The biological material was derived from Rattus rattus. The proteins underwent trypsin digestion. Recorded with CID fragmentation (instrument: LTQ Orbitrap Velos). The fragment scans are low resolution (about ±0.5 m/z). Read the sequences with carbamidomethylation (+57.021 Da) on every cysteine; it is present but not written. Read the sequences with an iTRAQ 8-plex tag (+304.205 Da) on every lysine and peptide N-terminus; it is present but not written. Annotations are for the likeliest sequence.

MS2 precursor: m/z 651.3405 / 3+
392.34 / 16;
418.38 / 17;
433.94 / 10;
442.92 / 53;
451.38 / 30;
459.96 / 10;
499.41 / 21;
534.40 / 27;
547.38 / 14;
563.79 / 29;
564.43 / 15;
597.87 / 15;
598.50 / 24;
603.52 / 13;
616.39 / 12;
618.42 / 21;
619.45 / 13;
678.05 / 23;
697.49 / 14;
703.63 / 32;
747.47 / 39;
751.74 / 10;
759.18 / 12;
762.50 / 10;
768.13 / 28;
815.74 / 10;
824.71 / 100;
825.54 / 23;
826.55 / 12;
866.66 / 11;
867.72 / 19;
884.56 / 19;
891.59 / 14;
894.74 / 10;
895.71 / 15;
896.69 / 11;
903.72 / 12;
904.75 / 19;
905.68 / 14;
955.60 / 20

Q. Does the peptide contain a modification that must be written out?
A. Yes, specifically oxidation on M10.

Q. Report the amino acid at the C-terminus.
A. Lysine (K)

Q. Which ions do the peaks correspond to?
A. 451.38 -> y1; 598.50 -> y2; 697.49 -> y3; 826.55 -> y4; 955.60 -> y5; 603.52 -> y7^2+; 392.34 -> b1; 618.42 -> b3; 747.47 -> b4; 884.56 -> b5; 442.92 -> b5^2+; 499.41 -> b6^2+; 563.79 -> b7^2+; 678.05 -> b9^2+; 751.74 -> b10^2+; 433.94 -> b5-18^2+

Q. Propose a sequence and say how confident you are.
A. SPEEHLEEVM(+15.99)K - probable, 90%

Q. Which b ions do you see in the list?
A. b1, b3, b4, b5, b6, b7, b9 and b10.

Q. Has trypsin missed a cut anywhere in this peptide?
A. No site was missed.